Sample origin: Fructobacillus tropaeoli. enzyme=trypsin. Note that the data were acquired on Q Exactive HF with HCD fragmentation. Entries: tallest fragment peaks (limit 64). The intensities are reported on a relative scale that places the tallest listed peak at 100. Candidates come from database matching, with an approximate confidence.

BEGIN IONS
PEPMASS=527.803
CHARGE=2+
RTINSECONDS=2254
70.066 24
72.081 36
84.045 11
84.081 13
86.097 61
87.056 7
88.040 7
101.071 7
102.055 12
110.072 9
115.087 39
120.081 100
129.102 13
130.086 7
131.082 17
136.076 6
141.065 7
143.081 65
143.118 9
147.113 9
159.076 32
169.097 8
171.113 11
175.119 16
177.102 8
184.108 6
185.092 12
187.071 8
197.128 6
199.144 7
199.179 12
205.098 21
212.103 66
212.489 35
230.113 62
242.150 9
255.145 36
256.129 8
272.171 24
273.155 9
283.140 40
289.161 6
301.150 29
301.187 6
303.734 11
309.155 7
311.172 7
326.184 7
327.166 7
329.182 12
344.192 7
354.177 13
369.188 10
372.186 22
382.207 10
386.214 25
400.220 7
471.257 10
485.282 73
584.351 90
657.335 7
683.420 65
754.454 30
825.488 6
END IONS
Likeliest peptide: AASAAVVVNPR, 0.99
Calculated mass: 1053.5931 Da; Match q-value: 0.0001; From protein: Large ribosomal subunit protein uL10 (rplJ, A0A3F3HHF4); Location: 22-32
Fragment annotation: 175.119 [y(1)] | 272.171 [y(2)] | 386.214 [y(3)] | 485.282 [y(4)] | 584.351 [y(5)] | 683.420 [y(6)] | 754.454 [y(7)] | 825.488 [y(8)] | 143.081 [b(2)] | 230.113 [b(3)] | 301.150 [b(4)] | 372.186 [b(5)] | 471.257 [b(6)] | 255.145 [y(2)-NH3] | 369.188 [y(3)-NH3] | 212.103 [b(3)-H2O] | 283.140 [b(4)-H2O] | 354.177 [b(5)-H2O] | 115.087 [a(2)] | 273.155 [a(4)] | 344.192 [a(5)] | 131.082 [internal AS-CO] | 141.065 [internal AS-H2O] | 143.118 [internal AV-CO] | 159.076 [internal AS] | 171.113 [internal AV] | 199.144 [internal VV] | 242.150 [internal AAV] | 311.172 [internal VNP] | 329.182 [internal SAAV] | 70.066 [imm(P)] | 72.081 [imm(V)] | 87.056 [imm(N)]